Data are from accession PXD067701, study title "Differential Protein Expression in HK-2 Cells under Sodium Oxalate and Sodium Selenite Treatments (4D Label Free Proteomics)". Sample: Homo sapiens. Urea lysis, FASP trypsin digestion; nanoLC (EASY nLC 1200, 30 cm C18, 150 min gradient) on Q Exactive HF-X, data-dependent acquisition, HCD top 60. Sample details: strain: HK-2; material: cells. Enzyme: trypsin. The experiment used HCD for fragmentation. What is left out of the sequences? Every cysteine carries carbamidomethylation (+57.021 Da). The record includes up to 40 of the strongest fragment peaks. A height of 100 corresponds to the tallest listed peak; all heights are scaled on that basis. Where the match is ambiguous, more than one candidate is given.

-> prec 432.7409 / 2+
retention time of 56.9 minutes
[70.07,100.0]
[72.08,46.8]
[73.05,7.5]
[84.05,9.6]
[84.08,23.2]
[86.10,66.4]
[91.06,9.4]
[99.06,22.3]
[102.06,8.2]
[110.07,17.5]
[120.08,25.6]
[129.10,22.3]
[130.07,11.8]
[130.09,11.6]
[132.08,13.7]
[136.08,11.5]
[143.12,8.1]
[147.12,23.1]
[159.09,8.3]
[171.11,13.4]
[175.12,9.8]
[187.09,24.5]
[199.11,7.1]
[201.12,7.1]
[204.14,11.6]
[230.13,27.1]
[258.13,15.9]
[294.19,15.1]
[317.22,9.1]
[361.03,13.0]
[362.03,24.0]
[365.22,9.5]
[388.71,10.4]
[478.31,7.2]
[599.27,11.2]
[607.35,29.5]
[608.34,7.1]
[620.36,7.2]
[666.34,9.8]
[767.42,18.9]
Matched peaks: y1 (147.12) | y2 (294.19) | y3 (365.22) | y4 (478.31) | y5 (607.35) | b2 (258.13) | y1-H2O (129.10) | y1-NH3 (130.09) | y6-NH3^2 (388.71) | a2 (230.13) | imm. E-H2O (84.05) | imm. K-NH3 (84.08) | imm. L/I (86.10) | imm. E (102.06) | imm. F (120.08) | imm. W (159.09)
Candidate: AWELAFK [very high]
Modified residues: none | Elemental formula: C43H61N9O10 | Calculated monoisotopic mass: 863.4541 Da | Explained intensity: 43% | Bond coverage: 5 of 6 | Protein: Multidrug resistance-associated protein 1 (ABCC1, P33527) | Cleavage: one end was not made by the enzyme | Order taken from the database: A1-W2